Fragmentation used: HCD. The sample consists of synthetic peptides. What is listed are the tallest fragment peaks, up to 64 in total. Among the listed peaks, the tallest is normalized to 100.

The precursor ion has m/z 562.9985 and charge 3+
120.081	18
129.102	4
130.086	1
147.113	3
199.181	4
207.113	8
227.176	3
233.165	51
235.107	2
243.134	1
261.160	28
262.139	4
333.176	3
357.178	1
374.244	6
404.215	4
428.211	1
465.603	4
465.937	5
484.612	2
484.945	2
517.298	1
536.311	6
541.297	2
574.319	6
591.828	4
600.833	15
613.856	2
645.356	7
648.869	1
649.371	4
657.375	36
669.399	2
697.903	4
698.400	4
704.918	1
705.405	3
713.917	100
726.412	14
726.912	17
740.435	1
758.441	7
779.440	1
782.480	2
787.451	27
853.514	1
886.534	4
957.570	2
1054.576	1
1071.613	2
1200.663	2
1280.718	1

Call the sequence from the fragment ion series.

At charge 3+, a precursor m/z of 562.9985 gives a neutral mass of 1685.974 Da.

y ions read from the C-terminal end; the starting point is water plus a proton (19.018):
y1 147.113: +128.095 = K
y2 262.139: +115.026 = D
y3 333.176: +71.037 = A
y4 404.215: +71.039 = A
y5 517.298: +113.083 = L/I
y6 574.319: +57.021 = G
y7 645.356: +71.037 = A
y8 758.441: +113.085 = L/I
y9 886.534: +128.093 = K
y10 957.570: +71.036 = A
y11 1071.613: +114.043 = N
y12 1200.663: +129.050 = E
MH+ - last y ion: 486.32 = an unread stretch

b ladder from the N-terminus, baseline proton = 1.007:
b2 261.160: +260.153 = maybe F + L/I; order not shown
b3 374.244: +113.084 = L/I

Between the cleavages of b 374.244 and y 1200.663, by the precursor mass: 113.08 = L/I

Partial sequence: [260.153 Da]LLENAKLAGLAADK. Mass does not tell L from I, so L stands for either.

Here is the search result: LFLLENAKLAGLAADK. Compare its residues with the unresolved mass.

LF accounts for the 260.153 gap (calc. 260.152).
Calculated mass 1685.972 Da; observed 1685.974 Da.

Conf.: 99%
Assigned peaks: 147.11 [y1]; 262.14 [y2]; 333.18 [y3]; 404.22 [y4]; 517.30 [y5]; 574.32 [y6]; 645.36 [y7]; 758.44 [y8]; 886.53 [y9]; 957.57 [y10]; 1071.61 [y11]; 536.31 [y11^2]; 1200.66 [y12]; 600.83 [y12^2]; 657.38 [y13^2]; 713.92 [y14^2]; 787.45 [y15^2]; 261.16 [b2]; 374.24 [b3]; 129.10 [y1-H2O]; 130.09 [y1-NH3]; 740.44 [y8-H2O]; 591.83 [y12-H2O^2]; 705.41 [y14-NH3^2]; 669.40 [b13-NH3^2]; 704.92 [b14-NH3^2]; 233.17 [a2]; 199.18 [internal LL-CO]; 227.18 [internal LL]; 243.13 [internal LE]; 357.18 [internal LEN]; 428.21 [internal LENA]; 120.08 [immonium F]